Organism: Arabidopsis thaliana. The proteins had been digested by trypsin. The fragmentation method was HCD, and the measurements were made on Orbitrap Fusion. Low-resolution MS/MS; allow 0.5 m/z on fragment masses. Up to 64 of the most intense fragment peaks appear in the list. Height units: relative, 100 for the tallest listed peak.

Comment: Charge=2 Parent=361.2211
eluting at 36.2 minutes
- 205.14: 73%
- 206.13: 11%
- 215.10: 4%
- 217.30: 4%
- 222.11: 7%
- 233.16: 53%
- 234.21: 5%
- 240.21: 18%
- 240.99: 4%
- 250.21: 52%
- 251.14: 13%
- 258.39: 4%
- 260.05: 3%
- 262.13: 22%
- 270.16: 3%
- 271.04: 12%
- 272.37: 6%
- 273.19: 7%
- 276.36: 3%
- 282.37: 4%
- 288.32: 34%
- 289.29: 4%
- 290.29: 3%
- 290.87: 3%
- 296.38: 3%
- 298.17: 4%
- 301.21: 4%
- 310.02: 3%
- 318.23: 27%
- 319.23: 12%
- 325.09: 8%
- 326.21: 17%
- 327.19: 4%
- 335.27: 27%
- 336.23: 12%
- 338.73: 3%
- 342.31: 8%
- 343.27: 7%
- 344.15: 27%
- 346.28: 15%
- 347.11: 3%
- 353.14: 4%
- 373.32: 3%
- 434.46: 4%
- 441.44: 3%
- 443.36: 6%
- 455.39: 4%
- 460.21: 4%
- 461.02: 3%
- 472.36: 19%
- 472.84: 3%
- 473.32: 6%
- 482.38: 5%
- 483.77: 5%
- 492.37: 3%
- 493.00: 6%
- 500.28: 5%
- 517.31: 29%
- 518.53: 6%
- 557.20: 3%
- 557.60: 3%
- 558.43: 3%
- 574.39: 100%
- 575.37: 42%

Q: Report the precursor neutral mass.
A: (m/z − 1.00728) × 2 = 720.428 Da.

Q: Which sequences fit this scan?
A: FGGKKGK
Probability: 95%
Runners-up: none in contention

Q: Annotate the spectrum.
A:
205.14: b(2)
262.13: b(3)
443.36: y(4)-NH3
517.31: y(5)
574.39: y(6)

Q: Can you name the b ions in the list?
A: b2 and b3.

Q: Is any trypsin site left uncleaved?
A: The chain stayed uncut after K4 and K5, which makes 2.